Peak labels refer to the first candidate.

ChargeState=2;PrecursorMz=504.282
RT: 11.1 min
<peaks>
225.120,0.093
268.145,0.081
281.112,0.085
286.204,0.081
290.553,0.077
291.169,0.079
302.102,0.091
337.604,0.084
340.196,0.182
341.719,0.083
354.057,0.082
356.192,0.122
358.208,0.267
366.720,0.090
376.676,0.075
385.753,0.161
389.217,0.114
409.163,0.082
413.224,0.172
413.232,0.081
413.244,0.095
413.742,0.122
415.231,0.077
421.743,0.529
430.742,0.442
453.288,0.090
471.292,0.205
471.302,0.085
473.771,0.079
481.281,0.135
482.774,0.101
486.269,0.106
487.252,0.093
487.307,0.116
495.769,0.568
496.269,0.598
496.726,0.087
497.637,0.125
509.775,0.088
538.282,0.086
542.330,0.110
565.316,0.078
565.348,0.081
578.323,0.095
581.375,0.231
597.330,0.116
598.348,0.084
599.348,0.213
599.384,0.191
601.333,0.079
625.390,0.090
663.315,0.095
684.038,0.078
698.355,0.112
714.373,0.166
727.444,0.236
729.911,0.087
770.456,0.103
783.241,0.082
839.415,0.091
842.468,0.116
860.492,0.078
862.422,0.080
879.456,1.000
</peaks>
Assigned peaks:
281.112 → y2 +DF
879.456 → y8
358.208 → b4
599.384 → b6 +KL
727.444 → b7 +Q
842.468 → b8 +D
421.743 → b8++
862.422 → y8-NH3
340.196 → b4-H2O
581.375 → b6-H2O
413.224 → b8-NH3++
495.769 → prec-NH3++
471.292 → internal-TKLQ
496.269 → prec-NH3++ isotope
Putative IDs: {"KGATKLQDF": 0.98}
Modifications: none
Elemental formula: C45H74N12O14
Bonds covered: 5 of 8
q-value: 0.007
Observed mass: 1006.549 Da

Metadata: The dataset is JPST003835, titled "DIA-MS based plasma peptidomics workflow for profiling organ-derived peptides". The sample comes from Mus musculus. Sample details: material: plasma; extract: endogenous peptide extract. Digestion protocol: none (no protease). Data acquired on timsTOF HT.